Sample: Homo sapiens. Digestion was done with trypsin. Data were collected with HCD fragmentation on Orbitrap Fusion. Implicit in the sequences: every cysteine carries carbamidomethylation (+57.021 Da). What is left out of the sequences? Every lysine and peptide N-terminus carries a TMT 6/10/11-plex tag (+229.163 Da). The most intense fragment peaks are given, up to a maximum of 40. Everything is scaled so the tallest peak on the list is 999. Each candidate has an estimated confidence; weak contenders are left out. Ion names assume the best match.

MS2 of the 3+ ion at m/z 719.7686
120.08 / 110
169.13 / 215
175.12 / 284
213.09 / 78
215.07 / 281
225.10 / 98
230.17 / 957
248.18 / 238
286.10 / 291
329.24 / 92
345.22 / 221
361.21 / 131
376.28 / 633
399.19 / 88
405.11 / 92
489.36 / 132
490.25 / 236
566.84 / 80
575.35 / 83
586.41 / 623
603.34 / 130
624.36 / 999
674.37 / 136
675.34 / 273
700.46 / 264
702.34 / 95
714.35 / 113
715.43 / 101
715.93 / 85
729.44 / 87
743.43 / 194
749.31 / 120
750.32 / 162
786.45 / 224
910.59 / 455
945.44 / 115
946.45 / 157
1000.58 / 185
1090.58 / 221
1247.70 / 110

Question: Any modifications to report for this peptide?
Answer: No, none.

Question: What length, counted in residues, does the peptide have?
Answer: Number of residues: 13.

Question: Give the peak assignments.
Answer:
* 376.28 = y1
* 489.36 = y2
* 586.41 = y3
* 700.46 = y4
* 910.59 = y6
* 361.21 = b1
* 490.25 = b2
* 603.34 = b3
* 674.37 = b4
* 566.84 = b6++
* 1247.70 = b7
* 624.36 = b7++
* 786.45 = b10++
* 575.35 = a3
* 213.09 = int. DP
* 230.17 = cleaved tag

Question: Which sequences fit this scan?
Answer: MEIATKDPLNPIK
Chance of being right: 99%
Alternatives: n/a

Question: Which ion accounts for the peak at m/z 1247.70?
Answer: That peak, m/z 1247.70, is b7: the first 7 residues (MEIATKD), charge 1+.

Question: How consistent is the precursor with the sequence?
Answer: Computed m/z 719.7689, giving -0.4 ppm error.

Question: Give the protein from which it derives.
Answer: Inorganic pyrophosphatase (PPA1, Q15181), residues 58 to 70.